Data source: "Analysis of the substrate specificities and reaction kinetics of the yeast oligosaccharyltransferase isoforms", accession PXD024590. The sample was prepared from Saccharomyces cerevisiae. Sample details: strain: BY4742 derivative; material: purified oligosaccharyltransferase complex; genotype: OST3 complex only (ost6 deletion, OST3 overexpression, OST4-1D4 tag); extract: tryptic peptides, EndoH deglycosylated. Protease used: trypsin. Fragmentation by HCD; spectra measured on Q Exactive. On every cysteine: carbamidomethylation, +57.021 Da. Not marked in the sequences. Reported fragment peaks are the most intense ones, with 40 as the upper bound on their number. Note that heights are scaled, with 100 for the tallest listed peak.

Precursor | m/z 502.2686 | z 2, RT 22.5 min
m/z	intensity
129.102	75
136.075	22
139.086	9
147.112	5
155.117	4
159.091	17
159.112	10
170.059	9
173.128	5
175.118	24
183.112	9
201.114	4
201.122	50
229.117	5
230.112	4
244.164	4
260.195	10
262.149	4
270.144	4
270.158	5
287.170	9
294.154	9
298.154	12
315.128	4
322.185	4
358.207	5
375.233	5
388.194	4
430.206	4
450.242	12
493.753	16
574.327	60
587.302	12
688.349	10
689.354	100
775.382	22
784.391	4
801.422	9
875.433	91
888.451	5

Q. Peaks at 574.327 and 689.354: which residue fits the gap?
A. The step is 115.027; aspartate (D) has residue mass 115.027 and matches it.

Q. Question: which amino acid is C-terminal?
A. Arginine (R).

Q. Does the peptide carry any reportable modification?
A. Nope.

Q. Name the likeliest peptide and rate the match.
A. KWDAQLSR - 99%

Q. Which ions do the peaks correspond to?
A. 159.091 is imm. W | 173.128 is int LS-CO | 175.118 is y1 | 183.112 is int LS-H2O | 201.122 is int LS | 262.149 is y2 | 298.154 is b2-NH3 | 315.128 is int DAQ | 358.207 is y3-NH3 | 375.233 is y3 | 430.206 is b3 | 493.753 is parent-NH3++ | 574.327 is y5 | 689.354 is y6 | 875.433 is y7
Another precursor seems to contribute: DLSTHQFR/2 at m/z 502.25, with 229.117 is b2 | 322.185 is y2 | 450.242 is y3 | 587.302 is y4 | 688.349 is y5 | 775.382 is y6